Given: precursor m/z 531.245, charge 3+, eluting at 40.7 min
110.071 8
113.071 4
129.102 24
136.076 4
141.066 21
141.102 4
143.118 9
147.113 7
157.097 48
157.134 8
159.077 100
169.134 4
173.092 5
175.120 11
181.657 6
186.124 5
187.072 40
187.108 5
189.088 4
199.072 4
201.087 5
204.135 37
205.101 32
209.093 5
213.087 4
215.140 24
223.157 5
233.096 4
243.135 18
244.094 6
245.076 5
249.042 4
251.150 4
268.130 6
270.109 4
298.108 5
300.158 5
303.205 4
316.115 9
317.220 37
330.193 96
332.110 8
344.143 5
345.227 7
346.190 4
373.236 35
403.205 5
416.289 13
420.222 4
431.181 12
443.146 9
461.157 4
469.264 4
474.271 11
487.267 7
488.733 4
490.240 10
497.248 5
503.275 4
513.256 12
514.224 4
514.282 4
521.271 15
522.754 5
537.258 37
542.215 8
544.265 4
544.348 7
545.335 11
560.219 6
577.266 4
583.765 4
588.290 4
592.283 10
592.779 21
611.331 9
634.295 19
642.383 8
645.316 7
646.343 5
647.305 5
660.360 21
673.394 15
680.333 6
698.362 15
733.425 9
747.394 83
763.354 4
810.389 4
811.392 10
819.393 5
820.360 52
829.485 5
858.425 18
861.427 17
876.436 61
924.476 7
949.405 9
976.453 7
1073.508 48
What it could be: {"TMGTQPDYSHEVAR": "99%"}
Modifications: none; Elemental formula: C66H102N20O24S; Theoretical neutral mass: 1590.7097 Da; Share of listed intensity explained: 18%; Bonds covered: 9 of 13; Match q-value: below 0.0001; Source protein: ATP-dependent zinc metalloprotease FtsH (ftsH, P9WQN3); Observed mass: 1590.713 Da; Order not fixed by the main ion series: T1-M2, G3-Q5, V12-A13
Peaks accounted for: 110.071 [imm. H]; 136.076 [imm. Y]; 175.120 [y1]; 205.101 [a2]; 233.096 [b2]; 345.227 [y3]; 474.271 [y4]; 488.733 [y8(2+)]; 537.258 [y9(2+)]; 592.283 [y10-18(2+)]; 592.779 [y10-17(2+)]; 611.331 [y5]; 698.362 [y6]; 861.427 [y7]; 976.453 [y8]; 1073.508 [y9]
Looks chimeric with: DAESDEVLGK [z=2] - 147.113 [y1]; 187.072 [b2]; 204.135 [y2]; 316.115 [b3]; 317.220 [y3]; 416.289 [y4]; 545.335 [y5]; 660.360 [y6]; 747.394 [y7]; 876.436 [y8]

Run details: The sample was sourced from Mycobacterium tuberculosis H37Rv. Cleavage enzyme: trypsin. Mass spectrometer: Orbitrap Eclipse.